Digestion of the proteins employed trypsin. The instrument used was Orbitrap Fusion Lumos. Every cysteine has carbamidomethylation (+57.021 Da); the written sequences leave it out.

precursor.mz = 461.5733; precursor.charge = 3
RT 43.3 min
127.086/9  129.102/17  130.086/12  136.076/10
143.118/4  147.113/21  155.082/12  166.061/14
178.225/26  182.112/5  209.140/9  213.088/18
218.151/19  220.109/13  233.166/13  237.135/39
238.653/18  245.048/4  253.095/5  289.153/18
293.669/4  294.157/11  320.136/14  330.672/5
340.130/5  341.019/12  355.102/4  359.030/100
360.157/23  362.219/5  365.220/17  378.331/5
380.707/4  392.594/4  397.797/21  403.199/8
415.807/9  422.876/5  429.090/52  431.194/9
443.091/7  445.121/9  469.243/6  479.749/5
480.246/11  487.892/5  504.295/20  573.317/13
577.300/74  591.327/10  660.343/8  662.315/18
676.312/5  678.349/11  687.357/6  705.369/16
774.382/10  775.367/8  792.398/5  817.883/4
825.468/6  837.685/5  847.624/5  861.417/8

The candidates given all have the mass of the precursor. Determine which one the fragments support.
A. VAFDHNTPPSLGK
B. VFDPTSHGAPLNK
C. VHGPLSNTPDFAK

C: VHGPLSNTPDFAK. Number of matched b and y ions: 1 for A, 1 for B and 13 for C.

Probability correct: 99%
Peaks accounted for:
- y(5), 577.300
- b(2), 237.135
- internal-PDF, 360.157
- y(1), 147.113
- b(5), 504.295
- y(2), 218.151
- y(5)^2, 289.153
- y(3), 365.220
- y(1)-H2O, 129.102
- b(7), 705.369
- b(6)-H2O, 573.317
- y(1)-NH3, 130.086
- y(6), 678.349
- b(3), 294.157
- y(4), 480.246
- b(6), 591.327
- y(7)-H2O, 774.382
- a(2), 209.140
- internal-PDFA, 431.194
- y(7)-NH3, 775.367
- y(8)-H2O, 861.417
- y(6)-H2O, 660.343
- b(7)-H2O, 687.357
- y(6)-H2O^2, 330.672
- y(7), 792.398